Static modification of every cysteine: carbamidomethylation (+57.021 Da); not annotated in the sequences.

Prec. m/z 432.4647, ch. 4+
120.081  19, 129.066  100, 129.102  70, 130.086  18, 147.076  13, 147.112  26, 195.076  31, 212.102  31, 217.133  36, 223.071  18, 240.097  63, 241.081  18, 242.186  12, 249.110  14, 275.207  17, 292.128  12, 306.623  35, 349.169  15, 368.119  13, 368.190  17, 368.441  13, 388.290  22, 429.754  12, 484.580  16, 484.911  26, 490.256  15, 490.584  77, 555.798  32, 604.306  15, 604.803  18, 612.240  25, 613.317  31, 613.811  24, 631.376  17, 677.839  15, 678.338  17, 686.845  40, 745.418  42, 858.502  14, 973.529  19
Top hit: EQPFN[Deamidated]HDINNELKK (confidence 98%)
PTMs: deamidation on N5; Elemental formula: C75H115N21O26; Monoisotopic mass: 1725.8322 Da; Cleavages seen: 10 of 13; Taxon: Homo sapiens; Precursor neutral mass: 1725.830 Da; Order not shown by the fragments: E1-Q2, F4-N5, N10-E11
Explained peaks: 490.584 is y12(3+), 129.102 is y1-H2O, 240.097 is b2-H2O, 745.418 is y6, 686.845 is y11(2+), 555.798 is y9(2+), 147.112 is y1, 612.240 is internal-PFN[Deamidated]HD, 388.290 is y3, 973.529 is y8, 120.081 is immonium F, 241.081 is b2-NH3, 130.086 is y1-NH3, 604.803 is y10-NH3(2+), 678.338 is y11-NH3(2+), 275.207 is y2, 368.190 is y12(4+), 631.376 is y5, 677.839 is y11-H2O(2+), 604.306 is y10-H2O(2+), 858.502 is y7, 368.441 is y12(4+) isotope, 368.119 is internal-N[Deamidated]HD, 429.754 is y7(2+), 242.186 is internal-LK

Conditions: The material is from Homo sapiens. Protease: trypsin. The fragmentation method was HCD.